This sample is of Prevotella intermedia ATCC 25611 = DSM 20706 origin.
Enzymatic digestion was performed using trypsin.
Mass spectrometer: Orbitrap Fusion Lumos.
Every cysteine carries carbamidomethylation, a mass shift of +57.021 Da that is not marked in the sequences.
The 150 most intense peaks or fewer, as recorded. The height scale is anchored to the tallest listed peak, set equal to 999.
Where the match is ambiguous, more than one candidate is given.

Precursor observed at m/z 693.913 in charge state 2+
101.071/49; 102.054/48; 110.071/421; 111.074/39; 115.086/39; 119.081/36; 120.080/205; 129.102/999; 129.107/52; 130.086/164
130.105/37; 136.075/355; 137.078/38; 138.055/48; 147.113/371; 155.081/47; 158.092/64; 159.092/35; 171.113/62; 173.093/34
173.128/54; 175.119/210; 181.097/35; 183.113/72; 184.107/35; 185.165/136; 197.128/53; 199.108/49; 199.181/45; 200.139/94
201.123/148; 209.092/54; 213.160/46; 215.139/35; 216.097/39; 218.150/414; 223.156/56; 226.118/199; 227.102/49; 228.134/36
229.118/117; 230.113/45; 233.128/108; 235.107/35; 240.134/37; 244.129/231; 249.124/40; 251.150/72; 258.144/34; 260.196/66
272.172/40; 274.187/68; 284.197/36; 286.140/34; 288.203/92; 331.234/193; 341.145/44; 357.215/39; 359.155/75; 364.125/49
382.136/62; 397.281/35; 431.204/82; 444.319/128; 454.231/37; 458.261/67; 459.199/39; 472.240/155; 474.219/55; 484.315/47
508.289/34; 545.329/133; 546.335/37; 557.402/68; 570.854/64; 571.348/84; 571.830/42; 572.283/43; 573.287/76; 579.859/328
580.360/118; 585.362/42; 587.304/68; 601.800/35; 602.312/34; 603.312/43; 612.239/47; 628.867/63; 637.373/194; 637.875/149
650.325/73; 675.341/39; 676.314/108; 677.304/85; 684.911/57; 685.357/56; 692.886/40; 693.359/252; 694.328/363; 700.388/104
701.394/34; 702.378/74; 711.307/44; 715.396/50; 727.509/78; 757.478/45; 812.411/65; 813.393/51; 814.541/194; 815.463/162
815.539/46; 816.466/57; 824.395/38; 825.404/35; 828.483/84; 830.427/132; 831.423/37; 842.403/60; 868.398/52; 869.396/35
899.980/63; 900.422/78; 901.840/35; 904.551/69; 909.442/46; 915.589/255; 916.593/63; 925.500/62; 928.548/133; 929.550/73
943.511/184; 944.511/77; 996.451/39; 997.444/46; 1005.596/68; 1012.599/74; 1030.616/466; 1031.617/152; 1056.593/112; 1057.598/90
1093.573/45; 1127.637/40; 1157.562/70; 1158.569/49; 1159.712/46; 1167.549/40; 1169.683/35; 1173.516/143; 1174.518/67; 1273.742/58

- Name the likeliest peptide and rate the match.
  {"IDKDTSGLLLIAK": "very strong"}

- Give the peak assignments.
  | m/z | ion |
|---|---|
| 147.113 | y1 |
| 218.150 | y2 |
| 331.234 | y3 |
| 444.319 | y4 |
| 557.402 | y5 |
| 727.509 | y7 |
| 814.541 | y8 |
| 915.589 | y9 |
| 1030.616 | y10 |
| 579.859 | y11^2 |
| 1273.742 | y12 |
| 637.373 | y12^2 |
| 229.118 | b2 |
| 357.215 | b3 |
| 472.240 | b4 |
| 573.287 | b5 |
| 830.427 | b8 |
| 943.511 | b9 |
| 1056.593 | b10 |
| 1169.683 | b11 |
| 129.102 | y1-H2O |
| 130.086 | y1-NH3 |
| 200.139 | y2-H2O |
| 1012.599 | y10-H2O |
| 570.854 | y11-H2O^2 |
| 571.348 | y11-NH3^2 |
| 454.231 | b4-H2O |
| 812.411 | b8-H2O |
| 813.393 | b8-NH3 |
| 925.500 | b9-H2O |
| 201.123 | a2 |
| 684.911 | precursor-H2O^2 |
| 240.134 | int(SGL-H2O) |
| 258.144 | int(SGL) |
| 284.197 | int(GLL) |
| 359.155 | int(DKD) |
| 397.281 | int(GLLL) |
| 130.105 | y1-H2O M+1 |
| 580.360 | y11^2 M+1 |
| 637.875 | y12^2 M+1 |
| 815.539 | y8 M+1 |
| 916.593 | y9 M+1 |
| 944.511 | b9 M+1 |
| 1031.617 | y10 M+1 |
| 1057.598 | b10 M+1 |
Probable co-eluting peptide: EDHTFVLPTSIK (2+, m/z 693.86): y2 260.196, b3 382.136, y5 545.329, y7 757.478, b7 842.403, y8 904.551, y9 1005.596